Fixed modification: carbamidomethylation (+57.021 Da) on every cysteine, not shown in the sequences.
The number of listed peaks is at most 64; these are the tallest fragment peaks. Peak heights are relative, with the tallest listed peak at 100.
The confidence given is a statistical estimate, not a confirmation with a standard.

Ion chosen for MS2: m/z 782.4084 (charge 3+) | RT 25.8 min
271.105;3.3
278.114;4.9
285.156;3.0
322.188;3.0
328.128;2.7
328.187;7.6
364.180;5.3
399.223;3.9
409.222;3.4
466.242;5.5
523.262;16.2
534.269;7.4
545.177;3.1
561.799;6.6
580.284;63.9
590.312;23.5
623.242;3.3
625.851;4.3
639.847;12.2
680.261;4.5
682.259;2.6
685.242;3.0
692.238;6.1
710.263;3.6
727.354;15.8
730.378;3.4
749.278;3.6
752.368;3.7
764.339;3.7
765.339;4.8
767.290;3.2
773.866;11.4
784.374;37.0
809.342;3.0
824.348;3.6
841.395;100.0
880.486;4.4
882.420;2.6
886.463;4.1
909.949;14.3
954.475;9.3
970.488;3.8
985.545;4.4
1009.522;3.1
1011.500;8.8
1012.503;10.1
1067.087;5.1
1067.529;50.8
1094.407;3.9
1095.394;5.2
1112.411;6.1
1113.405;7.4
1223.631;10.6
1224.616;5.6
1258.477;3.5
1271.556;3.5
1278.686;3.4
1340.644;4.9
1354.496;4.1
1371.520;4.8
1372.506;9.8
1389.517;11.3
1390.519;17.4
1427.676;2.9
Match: VLDAKPFDVHGVPANYTAQFR
Confidence: 99%
Precursor mass error: +3.0 ppm | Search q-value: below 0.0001 | Measured neutral mass: 2344.203 Da | Order not shown by the fragments: V1-D3, P6-D8, A14-Q19, F20-R21
Labelled peaks:
- 322.188: y2
- 328.187: b3
- 399.223: b4
- 534.269: y9²⁺
- 561.799: b10²⁺
- 590.312: b11²⁺
- 639.847: b12²⁺
- 730.378: y13²⁺
- 882.420: y7-NH3
- 886.463: b8
- 909.949: y16²⁺
- 970.488: y8
- 985.545: b9
- 1009.522: y18²⁺
- 1012.503: b19²⁺
- 1067.529: y9
- 1223.631: y11
- 1278.686: b12

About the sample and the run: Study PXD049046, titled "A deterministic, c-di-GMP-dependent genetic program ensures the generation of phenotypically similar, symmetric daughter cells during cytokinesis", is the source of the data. Organism(s): Myxococcus xanthus. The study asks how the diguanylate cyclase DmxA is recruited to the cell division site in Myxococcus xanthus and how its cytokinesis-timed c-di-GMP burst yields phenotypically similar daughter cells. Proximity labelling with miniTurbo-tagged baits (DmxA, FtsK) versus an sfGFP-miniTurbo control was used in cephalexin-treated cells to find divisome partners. Conditions of this sample: material: cells; treatment: biotin 100 µM and cephalexin 35 µg/ml; time: 4 h; medium: 1% CTT liquid medium; extract: streptavidin enrichment of biotinylated proteins, on-bead tryptic digest. Proteins were digested with trypsin. The fragmentation method was HCD, and the measurements were made on Orbitrap Exploris 480.